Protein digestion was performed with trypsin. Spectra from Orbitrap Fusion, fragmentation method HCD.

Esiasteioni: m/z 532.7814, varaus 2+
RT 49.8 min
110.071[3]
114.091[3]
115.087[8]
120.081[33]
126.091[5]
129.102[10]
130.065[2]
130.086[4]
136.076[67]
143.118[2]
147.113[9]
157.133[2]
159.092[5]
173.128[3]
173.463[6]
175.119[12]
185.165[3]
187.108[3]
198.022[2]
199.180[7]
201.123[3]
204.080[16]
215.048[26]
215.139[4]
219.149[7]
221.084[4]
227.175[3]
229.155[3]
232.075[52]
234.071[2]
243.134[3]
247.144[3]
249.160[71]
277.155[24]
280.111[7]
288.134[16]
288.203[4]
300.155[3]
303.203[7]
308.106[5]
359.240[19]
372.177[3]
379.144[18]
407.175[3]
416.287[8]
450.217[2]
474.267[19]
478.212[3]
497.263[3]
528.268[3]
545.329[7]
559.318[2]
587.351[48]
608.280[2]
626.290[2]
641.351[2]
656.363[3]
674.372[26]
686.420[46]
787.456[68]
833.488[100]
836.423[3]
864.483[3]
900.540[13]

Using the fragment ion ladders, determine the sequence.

A neutral mass of 1063.548 Da follows from the precursor at m/z 532.7814 with charge 2+.

y ladder, starting at 19.018 for water plus a proton, read from the C-terminus:
y1 175.119: +156.101 = R
y2 288.203: +113.084 = L/I
y3 359.240: +71.037 = A
y4 474.267: +115.027 = D
y5 587.351: +113.084 = L/I
y6 686.420: +99.069 = V
y7 833.488: +147.068 = F
Whole peptide (MH+) minus the last y ion: 231.07 = perhaps A + C(+57.02) (order unknown)

b series, read from the N-terminus, starting from a proton (1.007):
b2 232.075: +231.068 = perhaps A + C(+57.02) (order unknown)
b3 379.144: +147.069 = F
b4 478.212: +99.068 = V

Reading, N- to C-terminus: [231.068 Da]FVLDALR (unresolved stretches are given as masses). Read L as L or I.

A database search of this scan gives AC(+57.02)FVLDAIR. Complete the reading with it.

Gap 231.068 -> AC(+57.02) (231.068)
Whole peptide: calculated 1063.548 Da, measured 1063.548.

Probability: 99%
Assigned peaks: y1 (175.119), y2 (288.203), y3 (359.240), y4 (474.267), y5 (587.351), y6 (686.420), y7 (833.488), y8^2+ (497.263), b2 (232.075), b3 (379.144), b4 (478.212), a2 (204.080), a4 (450.217), int(FV-CO) (219.149), int(FV) (247.144), int(C(+57.02)F-CO) (280.111), int(LDA) (300.155), int(C(+57.02)F) (308.106), int(C(+57.02)FV) (407.175), imm. F (120.081)